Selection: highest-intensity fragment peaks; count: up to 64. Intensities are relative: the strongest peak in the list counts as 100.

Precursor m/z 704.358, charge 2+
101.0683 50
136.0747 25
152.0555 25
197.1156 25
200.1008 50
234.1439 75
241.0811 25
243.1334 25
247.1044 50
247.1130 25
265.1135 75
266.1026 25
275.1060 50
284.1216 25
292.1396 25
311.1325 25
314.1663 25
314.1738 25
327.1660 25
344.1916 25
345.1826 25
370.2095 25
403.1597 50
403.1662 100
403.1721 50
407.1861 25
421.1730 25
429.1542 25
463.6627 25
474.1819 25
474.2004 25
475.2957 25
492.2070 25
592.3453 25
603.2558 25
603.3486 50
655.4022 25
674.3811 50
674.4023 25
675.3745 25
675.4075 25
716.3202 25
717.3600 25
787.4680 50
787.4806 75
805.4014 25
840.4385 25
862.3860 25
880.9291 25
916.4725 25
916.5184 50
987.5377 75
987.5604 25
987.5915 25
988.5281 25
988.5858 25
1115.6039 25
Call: EYQAELAQLQSK (confident)
Modified residues: none
Theoretical neutral mass: 1406.7042 Da
Explained intensity: 41%
Cleavages seen: 8 of 11
Neutral mass: 1406.701 Da
Matched peaks:
- y2, 234.1439
- y4, 475.2957
- y5, 603.3486
- y6, 674.3811
- y7, 787.4680
- y8, 916.5184
- y9, 987.5377
- y10, 1115.6039
- b3, 421.1730
- b4, 492.2070
- y3-H2O, 344.1916
- y3-NH3, 345.1826
- b2-H2O, 275.1060
- b3-H2O, 403.1597
- b4-H2O, 474.2004
- b6-H2O, 716.3202
- a2, 265.1135
- internal AEL, 314.1738
- internal QLQ, 370.2095
- Imm-Y, 136.0747

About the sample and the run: Species: Chlamydomonas reinhardtii. Cleaved with trypsin. The data come from TripleTOF 5600.